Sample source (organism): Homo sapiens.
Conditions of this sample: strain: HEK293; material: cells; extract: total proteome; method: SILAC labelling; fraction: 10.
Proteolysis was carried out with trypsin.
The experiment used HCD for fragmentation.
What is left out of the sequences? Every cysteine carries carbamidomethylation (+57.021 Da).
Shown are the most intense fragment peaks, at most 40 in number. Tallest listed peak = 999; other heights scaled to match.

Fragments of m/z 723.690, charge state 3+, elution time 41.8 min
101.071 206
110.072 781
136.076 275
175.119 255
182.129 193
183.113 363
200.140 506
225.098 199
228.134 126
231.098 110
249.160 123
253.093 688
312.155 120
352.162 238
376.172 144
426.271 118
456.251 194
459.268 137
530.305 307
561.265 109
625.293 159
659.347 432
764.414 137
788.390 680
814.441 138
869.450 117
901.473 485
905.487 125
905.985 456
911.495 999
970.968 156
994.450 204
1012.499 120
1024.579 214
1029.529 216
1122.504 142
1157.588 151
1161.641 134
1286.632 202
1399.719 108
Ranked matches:
* QVTESSHLEQQLEEANAVR isolated at M+1 (prob. 0.90)
Chemical formula: C89H146N28O35 | Cleavages seen: 11 of 18 | Source protein: Serine/threonine-protein kinase MRCK alpha (CDC42BPA, Q5VT25) | Protein positions: 502-520
Annotated peaks:
* 101.071 = a1
* 110.072 = imm H
* 175.119 = y1
* 200.140 = a2
* 225.098 = internal SH
* 228.134 = b2
* 231.098 = internal TE
* 312.155 = b3-NH3
* 376.172 = b7-H2O++
* 459.268 = y4
* 530.305 = y5
* 561.265 = b10-H2O++
* 625.293 = b11-H2O++
* 659.347 = y6
* 788.390 = y7
* 901.473 = y8
* 970.968 = y17++
* 994.450 = b9-NH3
* 1012.499 = y9-NH3
* 1029.529 = y9
* 1122.504 = b10-NH3
* 1157.588 = y10
* 1286.632 = y11
* 1399.719 = y12